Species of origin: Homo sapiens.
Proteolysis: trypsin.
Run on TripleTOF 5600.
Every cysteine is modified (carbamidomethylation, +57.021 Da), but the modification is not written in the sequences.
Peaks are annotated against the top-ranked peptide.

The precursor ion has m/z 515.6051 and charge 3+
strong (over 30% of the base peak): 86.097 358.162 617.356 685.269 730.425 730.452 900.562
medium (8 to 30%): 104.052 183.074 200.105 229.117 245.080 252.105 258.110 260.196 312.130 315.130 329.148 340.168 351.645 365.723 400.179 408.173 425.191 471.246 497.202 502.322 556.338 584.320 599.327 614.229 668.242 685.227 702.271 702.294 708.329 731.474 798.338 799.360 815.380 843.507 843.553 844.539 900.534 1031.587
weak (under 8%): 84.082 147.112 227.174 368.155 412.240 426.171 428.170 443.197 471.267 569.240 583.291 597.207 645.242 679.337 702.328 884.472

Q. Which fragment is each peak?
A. imm K-17 at 84.082; imm L/I at 86.097; imm M at 104.052; y1 at 147.112; b2-17 at 183.074; b2 at 200.105; internal LL at 227.174; internal LD at 229.117; internal QE at 258.110; y2 at 260.196; internal EAN at 315.130; b3 at 329.148; internal LDE at 358.162; y6^2 at 365.723; b4 at 400.179; internal LLDE at 471.246; b5-17 at 497.202; y4 at 502.322; y5 at 617.356; b7-17 at 685.269; b7 at 702.294; y6 at 730.425; b8-17 at 798.338; b8 at 815.380; y7 at 843.507; y8 at 900.534; y9 at 1031.587

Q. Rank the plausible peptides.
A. AQEANMGLLDEILK
Est. probability: 99%
Other possibilities: none

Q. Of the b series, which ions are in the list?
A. b2, b3, b4, b7 and b8.

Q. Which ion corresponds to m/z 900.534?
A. At m/z 900.534 the ion is y8, which denotes the last 8 residues (GLLDEILK), charge 1+.

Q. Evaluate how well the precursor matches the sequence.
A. Theoretical m/z = 515.6045, thus error = +1.2 ppm.

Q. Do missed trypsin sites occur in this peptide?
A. None present.